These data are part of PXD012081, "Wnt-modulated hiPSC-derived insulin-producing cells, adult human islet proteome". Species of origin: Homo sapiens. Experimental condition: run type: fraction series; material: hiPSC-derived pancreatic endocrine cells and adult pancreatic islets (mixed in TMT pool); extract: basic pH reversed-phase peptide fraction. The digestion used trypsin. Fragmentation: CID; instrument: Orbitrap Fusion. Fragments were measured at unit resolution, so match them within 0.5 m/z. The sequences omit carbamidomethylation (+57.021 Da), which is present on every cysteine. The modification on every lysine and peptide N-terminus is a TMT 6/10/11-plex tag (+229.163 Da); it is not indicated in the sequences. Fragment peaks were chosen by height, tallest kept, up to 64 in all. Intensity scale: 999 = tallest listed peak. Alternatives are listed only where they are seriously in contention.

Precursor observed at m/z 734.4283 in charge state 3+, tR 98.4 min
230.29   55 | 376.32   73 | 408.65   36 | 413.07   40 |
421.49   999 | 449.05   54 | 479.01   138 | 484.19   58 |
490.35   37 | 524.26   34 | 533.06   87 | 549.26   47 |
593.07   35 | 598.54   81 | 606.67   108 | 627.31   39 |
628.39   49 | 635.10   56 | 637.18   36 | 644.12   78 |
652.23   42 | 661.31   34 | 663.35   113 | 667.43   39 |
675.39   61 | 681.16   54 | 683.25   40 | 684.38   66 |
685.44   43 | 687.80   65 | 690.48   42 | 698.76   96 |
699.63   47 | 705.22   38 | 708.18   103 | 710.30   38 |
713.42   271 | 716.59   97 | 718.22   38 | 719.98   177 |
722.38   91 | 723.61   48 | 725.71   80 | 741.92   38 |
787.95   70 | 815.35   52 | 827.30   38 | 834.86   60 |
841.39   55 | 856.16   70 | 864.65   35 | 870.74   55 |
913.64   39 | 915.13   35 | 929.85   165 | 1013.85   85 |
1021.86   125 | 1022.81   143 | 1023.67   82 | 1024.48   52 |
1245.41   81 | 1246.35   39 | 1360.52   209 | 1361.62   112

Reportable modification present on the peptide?
Nope.

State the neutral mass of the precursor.
(m/z − 1.00728) × 3 = 2200.263 Da.

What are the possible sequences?
- IFHTVTTTDDPVIRK [0.99]

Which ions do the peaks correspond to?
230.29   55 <unknown> | 376.32   73 <y1> | 408.65   36 <unknown> | 413.07   40 <unknown> |
421.49   999 <y5++> | 449.05   54 <unknown> | 479.01   138 <y6++> | 484.19   58 <unknown> |
490.35   37 <b2> | 524.26   34 <unknown> | 533.06   87 <unknown> | 549.26   47 <unknown> |
593.07   35 <unknown> | 598.54   81 <unknown> | 606.67   108 <unknown> | 627.31   39 <unknown> |
628.39   49 <unknown> | 635.10   56 <unknown> | 637.18   36 <y9++> | 644.12   78 <unknown> |
652.23   42 <unknown> | 661.31   34 <unknown> | 663.35   113 <unknown> | 667.43   39 <unknown> |
675.39   61 <unknown> | 681.16   54 <unknown> | 683.25   40 <unknown> | 684.38   66 <unknown> |
685.44   43 <unknown> | 687.80   65 <y10++> | 690.48   42 <unknown> | 698.76   96 <unknown> |
699.63   47 <unknown> | 705.22   38 <unknown> | 708.18   103 <unknown> | 710.30   38 <b4-H2O> |
713.42   271 <unknown> | 716.59   97 <unknown> | 718.22   38 <unknown> | 719.98   177 <unknown> |
722.38   91 <unknown> | 723.61   48 <unknown> | 725.71   80 <unknown> | 741.92   38 <unknown> |
787.95   70 <y12++> | 815.35   52 <unknown> | 827.30   38 <b5> | 834.86   60 <unknown> |
841.39   55 <y5> | 856.16   70 <unknown> | 864.65   35 <unknown> | 870.74   55 <unknown> |
913.64   39 <b14++> | 915.13   35 <unknown> | 929.85   165 <y14++> | 1013.85   85 <unknown> |
1021.86   125 <unknown> | 1022.81   143 <unknown> | 1023.67   82 <unknown> | 1024.48   52 <unknown> |
1245.41   81 <b9> | 1246.35   39 <b9 isotope> | 1360.52   209 <b10> | 1361.62   112 <b10 isotope>

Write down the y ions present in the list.
y1, y5, y6, y9, y10, y12 and y14.